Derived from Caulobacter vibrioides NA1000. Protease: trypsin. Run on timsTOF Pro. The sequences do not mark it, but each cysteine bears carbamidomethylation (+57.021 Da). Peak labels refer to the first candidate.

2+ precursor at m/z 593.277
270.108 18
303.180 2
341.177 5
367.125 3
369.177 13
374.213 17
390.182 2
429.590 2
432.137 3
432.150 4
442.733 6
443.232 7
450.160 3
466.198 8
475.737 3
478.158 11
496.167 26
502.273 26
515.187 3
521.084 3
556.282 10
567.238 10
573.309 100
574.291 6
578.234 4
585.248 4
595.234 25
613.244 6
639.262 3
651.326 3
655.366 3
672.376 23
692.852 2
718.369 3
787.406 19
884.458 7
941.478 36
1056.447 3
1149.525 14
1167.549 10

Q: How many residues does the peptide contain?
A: It has 11 residues.

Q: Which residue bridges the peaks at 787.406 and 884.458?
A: Delta = 97.052; match: proline (P) (residue mass 97.053).

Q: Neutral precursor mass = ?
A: 1184.539 Da; that is (m/z − 1.00728) times 2.

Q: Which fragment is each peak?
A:
* 573.309 = y5
* 941.478 = y9
* 502.273 = y4
* 496.167 = b5-H2O
* 595.234 = b6-H2O
* 672.376 = y6
* 787.406 = y7
* 270.108 = internal-DGP
* 374.213 = y3
* 369.177 = internal-GPDV
* 556.282 = y5-NH3
* 443.232 = y8++ iso1
* 884.458 = y8
* 442.733 = y8++
* 613.244 = b6
* 585.248 = a6
* 303.180 = y2

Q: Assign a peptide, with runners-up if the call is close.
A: {"EDGPDVAQAQR": 0.99}

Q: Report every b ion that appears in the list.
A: b6.